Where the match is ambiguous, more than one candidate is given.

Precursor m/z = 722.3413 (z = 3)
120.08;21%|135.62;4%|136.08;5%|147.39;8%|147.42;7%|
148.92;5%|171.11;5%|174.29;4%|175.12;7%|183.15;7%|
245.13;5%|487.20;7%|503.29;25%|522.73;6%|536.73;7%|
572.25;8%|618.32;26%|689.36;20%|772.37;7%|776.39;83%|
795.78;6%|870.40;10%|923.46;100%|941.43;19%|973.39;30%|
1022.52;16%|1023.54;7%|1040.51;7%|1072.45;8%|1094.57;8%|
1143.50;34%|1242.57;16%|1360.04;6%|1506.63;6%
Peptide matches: {"SDPDDRSEAVAVFSADTLNR": 0.90}
PTMs: none; Monoisotopic mass: 2164.0033 Da; Mass error: -0.5 ppm; Precursor neutral mass: 2164.002 Da; Cleavage: one end was not made by the enzyme; Order not fixed by the main ion series: S1-A9, T17-N19
Fragment annotation:
120.08;21% <Imm-F>|135.62;4% <n/a>|136.08;5% <n/a>|147.39;8% <n/a>|147.42;7% <n/a>|
148.92;5% <n/a>|171.11;5% <internal AV>|174.29;4% <n/a>|175.12;7% <y1>|183.15;7% <n/a>|
245.13;5% <n/a>|487.20;7% <b9++>|503.29;25% <y4>|522.73;6% <n/a>|536.73;7% <b10++>|
572.25;8% <b11++>|618.32;26% <y5>|689.36;20% <y6>|772.37;7% <n/a>|776.39;83% <y7>|
795.78;6% <n/a>|870.40;10% <n/a>|923.46;100% <y8>|941.43;19% <n/a>|973.39;30% <b9>|
1022.52;16% <y9>|1023.54;7% <n/a>|1040.51;7% <n/a>|1072.45;8% <b10>|1094.57;8% <n/a>|
1143.50;34% <b11>|1242.57;16% <b12>|1360.04;6% <n/a>|1506.63;6% <n/a>

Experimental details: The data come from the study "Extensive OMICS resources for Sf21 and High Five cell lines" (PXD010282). Species in the dataset: Spodoptera frugiperda and Trichoplusia ni. Conditions of this sample: strain: High Five; material: cells; extract: tryptic peptides, high pH reversed-phase prefractionated; method: MaxQuant Andromeda peak list, HCD FTMS. The peptides result from digestion with trypsin. These are deconvoluted peaks, so an ion of higher charge, the precursor included, can appear at its 1+ m/z.